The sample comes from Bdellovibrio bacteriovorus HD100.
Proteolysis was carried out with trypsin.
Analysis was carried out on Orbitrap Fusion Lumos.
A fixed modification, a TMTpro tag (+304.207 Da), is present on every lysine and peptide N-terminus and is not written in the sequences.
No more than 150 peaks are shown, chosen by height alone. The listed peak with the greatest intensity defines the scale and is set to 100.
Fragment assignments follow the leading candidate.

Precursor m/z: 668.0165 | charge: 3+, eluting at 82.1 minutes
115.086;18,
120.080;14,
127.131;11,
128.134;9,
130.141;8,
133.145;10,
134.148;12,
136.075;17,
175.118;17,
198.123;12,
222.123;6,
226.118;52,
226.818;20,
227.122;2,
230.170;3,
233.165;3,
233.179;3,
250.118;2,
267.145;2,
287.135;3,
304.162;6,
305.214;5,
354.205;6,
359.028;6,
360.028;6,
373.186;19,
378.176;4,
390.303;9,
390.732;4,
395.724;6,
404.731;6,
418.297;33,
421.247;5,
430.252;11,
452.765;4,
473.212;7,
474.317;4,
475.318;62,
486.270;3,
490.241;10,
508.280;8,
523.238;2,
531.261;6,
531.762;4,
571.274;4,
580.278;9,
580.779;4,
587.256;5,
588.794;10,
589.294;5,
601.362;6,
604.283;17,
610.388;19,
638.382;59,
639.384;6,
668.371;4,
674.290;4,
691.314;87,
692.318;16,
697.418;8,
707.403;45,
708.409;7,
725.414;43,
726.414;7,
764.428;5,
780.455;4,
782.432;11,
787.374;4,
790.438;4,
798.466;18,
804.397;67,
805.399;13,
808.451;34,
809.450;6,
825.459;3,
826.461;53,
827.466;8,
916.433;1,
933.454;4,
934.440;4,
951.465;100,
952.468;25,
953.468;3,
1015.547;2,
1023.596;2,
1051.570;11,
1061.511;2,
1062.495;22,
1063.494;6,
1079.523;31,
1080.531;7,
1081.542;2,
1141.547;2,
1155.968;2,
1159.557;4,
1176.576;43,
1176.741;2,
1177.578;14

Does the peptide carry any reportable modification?
No, nothing to report.

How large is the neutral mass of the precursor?
(m/z − 1.00728) × 3 = 2001.028 Da.

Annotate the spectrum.
120.080 imm. F, 127.131 reporter, 128.134 reporter, 130.141 reporter, 133.145 reporter, 134.148 reporter, 136.075 imm. Y, 175.118 y1, 198.123 int PQ-CO, 226.118 int PQ, 227.122 int PQ isotope, 287.135 y2-NH3, 304.162 y2, 305.214 cleaved tag, 373.186 int PQF, 390.303 a1, 418.297 b1, 473.212 y3-NH3, 475.318 b2, 486.270 int PQFI, 490.241 y3, 531.261 y8-H2O++, 531.762 y8-H2O++ isotope, 580.278 y9-NH3++, 580.779 y9-NH3++ isotope, 587.256 y4-NH3, 588.794 y9++, 589.294 y9++ isotope, 604.283 y4, 610.388 a3, 638.382 b3, 639.384 b3 isotope, 674.290 y5-NH3, 691.314 y5, 692.318 y5 isotope, 697.418 a4, 707.403 b4-H2O, 708.409 b4-H2O isotope, 725.414 b4, 726.414 b4 isotope, 787.374 y6-NH3, 798.466 a5, 804.397 y6, 805.399 y6 isotope, 808.451 b5-H2O, 809.450 b5-H2O isotope, 826.461 b5, 827.466 b5 isotope, 933.454 y7-H2O, 934.440 y7-NH3, 951.465 y7, 952.468 y7 isotope, 953.468 y7 2nd isotope, 1051.570 b7, 1061.511 y8-H2O, 1062.495 y8-NH3, 1063.494 y8-NH3 isotope, 1079.523 y8, 1080.531 y8 isotope, 1081.542 y8 2nd isotope, 1159.557 y9-NH3, 1176.576 y9, 1177.578 y9 isotope

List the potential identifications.
  LGYSTPQFISNWER (prob. 99%)

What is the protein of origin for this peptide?
HTH cro/C1-type domain-containing protein (Bd2497, Q6MKA9), residues 29 to 42.

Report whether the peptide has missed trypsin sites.
No site was missed.

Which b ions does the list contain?
b1, b2, b3, b4, b5 and b7.

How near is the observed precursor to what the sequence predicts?
The calculated m/z is 668.0166, so the error is -0.2 ppm.